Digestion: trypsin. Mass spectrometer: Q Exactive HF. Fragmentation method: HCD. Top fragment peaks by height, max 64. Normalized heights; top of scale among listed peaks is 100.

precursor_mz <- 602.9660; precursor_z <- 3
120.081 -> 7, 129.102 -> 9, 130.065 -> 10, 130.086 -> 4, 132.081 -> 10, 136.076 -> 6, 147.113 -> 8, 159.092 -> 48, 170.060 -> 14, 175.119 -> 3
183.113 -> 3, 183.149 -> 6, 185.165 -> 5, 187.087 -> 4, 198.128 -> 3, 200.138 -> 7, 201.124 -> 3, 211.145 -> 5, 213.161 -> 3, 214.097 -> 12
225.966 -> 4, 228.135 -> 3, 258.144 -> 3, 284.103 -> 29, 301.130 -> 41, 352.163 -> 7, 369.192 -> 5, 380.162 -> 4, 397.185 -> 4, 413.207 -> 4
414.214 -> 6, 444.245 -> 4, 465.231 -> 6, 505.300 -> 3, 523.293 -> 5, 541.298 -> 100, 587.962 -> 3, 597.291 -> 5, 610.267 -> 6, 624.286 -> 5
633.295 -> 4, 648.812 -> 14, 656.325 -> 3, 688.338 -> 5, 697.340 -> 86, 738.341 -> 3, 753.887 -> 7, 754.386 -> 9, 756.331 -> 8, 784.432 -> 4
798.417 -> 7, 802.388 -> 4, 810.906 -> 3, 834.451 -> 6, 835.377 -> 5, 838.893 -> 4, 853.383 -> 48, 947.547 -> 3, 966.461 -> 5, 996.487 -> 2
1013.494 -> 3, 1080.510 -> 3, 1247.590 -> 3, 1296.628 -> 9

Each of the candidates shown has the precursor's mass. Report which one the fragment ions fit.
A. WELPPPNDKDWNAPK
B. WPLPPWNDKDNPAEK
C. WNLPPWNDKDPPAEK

C. Matched fragment ions of the b and y series: 2 for A, 3 for B and 12 for C.

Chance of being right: 99%
Ions assigned: y1-H2O (129.102); y1-NH3 (130.086); y1 (147.113); imm(W) (159.092); internal LP-CO (183.149); internal NL-CO (200.138); internal LP (211.145); internal NL (228.135); y2-H2O (258.144); b2-NH3 (284.103); b2 (301.130); b3-NH3 (397.185); b3 (414.214); y4 (444.245); y12^3 (465.231); y5-H2O (523.293); y5 (541.298); parent-NH3^3 (597.291); y11^2 (648.812); y6 (656.325); y12-H2O^2 (688.338); y12^2 (697.340); y13^2 (753.887); y13^2 13C (754.386); internal PWNDKD (756.331); y14-NH3^2 (802.388); y14^2 (810.906); y9 (1013.494); y11 (1296.628)